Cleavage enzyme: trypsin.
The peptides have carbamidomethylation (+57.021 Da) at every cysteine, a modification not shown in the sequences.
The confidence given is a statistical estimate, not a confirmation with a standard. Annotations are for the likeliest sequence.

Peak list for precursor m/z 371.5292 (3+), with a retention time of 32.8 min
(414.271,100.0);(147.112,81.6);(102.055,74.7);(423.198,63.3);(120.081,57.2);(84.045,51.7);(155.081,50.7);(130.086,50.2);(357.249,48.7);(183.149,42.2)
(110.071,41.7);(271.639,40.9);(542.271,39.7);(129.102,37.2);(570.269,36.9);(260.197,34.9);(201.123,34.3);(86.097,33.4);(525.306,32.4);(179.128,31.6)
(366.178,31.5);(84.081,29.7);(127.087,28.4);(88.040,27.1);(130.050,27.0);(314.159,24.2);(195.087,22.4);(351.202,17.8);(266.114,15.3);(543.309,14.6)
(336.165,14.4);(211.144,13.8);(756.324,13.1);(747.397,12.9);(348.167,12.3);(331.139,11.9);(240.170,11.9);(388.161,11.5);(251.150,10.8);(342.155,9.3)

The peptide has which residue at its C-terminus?
K, lysine.

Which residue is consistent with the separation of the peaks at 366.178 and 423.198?
A difference of 57.020 is observed; it matches glycine (G), residue mass 57.021.

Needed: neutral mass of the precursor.
The calculation (m/z − 1.00728) × 3 returns 1111.566 Da.

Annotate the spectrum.
147.11 y1
260.20 y2
357.25 y3
179.13 y3^2+
414.27 y4
543.31 y5
747.40 y7
366.18 b3
423.20 b4
570.27 b5
756.32 b7
129.10 y1-H2O
130.09 y1-NH3
525.31 y5-H2O
348.17 b3-H2O
88.04 a1
201.12 a2
542.27 a5
127.09 internal-GP-CO
155.08 internal-GP
183.15 internal-PI-CO
195.09 internal-HG
211.14 internal-PI
251.15 internal-IH
342.16 internal-HGF
84.05 imm E-H2O
84.08 imm K-NH3
86.10 imm L/I
102.06 imm E
110.07 imm H
120.08 imm F

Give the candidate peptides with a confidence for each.
DIHGFEGPIK
How sure: 0.99

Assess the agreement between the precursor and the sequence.
The theoretical value, m/z 371.5293, yields a relative error of -0.4 ppm.

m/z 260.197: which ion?
You are looking at y2 at m/z 260.197, which corresponds to the last 2 residues (IK), charge 1+.

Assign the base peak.
What appears at m/z 414.271 is y4, namely the last 4 residues (GPIK), charge 1+.

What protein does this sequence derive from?
Glucose-methanol-choline oxidoreductase N-terminal domain-containing protein (SMACR_06860, A0A8S8Z9Q7), residues 141 to 150.